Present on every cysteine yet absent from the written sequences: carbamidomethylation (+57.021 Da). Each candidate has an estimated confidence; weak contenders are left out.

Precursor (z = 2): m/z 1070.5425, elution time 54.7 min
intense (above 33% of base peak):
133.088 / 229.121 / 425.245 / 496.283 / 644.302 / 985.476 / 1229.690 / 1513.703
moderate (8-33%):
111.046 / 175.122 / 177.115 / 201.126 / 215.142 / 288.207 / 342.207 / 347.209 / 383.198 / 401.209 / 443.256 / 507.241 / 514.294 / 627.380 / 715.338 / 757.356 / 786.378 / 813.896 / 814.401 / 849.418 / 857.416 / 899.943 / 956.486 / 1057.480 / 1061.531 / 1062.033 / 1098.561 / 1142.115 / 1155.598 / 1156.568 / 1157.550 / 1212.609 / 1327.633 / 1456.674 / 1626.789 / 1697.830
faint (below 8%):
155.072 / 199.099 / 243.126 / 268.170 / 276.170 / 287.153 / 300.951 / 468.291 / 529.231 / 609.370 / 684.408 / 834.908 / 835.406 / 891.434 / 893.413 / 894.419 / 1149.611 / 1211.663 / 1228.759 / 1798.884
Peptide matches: {"DILTALGEDNIQAAAHCATR": "99%"}
PTMs: only the fixed ones
Elemental formula: C88H146N28O32S
Theoretical neutral mass: 2139.0379 Da
Error: +15.2 ppm
Explained intensity: 70%
Neutral mass: 2139.070 Da
Stretches of unproven order: D1-I2
Annotation: {"175.12": "y1", "201.13": "a2", "215.14": "internal LT", "229.12": "b2", "276.17": "y2", "342.21": "b3", "347.21": "y3", "425.25": "b4-H2O", "443.26": "b4", "496.28": "b5-H2O", "507.24": "y4", "514.29": "b5", "609.37": "b6-H2O", "627.38": "b6", "644.30": "y5", "684.41": "b7", "715.34": "y6", "757.36": "y14²⁺", "786.38": "y7", "813.90": "y15²⁺", "814.40": "y15²⁺ isotope", "849.42": "y16²⁺", "857.42": "y8", "891.43": "y17-NH3²⁺", "899.94": "y17²⁺", "956.49": "y18²⁺", "985.48": "y9", "1061.53": "precursor-H2O²⁺", "1062.03": "precursor-NH3²⁺", "1098.56": "y10", "1155.60": "b11", "1212.61": "y11", "1327.63": "y12", "1456.67": "y13", "1513.70": "y14", "1626.79": "y15", "1697.83": "y16", "1798.88": "y17"}

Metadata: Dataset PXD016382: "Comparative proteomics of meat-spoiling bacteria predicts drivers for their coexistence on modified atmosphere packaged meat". Experimental condition: material: bacterial cells; medium: meat simulation medium; time: exponential growth phase. Digestion enzyme: trypsin. Measured on Q Exactive HF-X (HCD).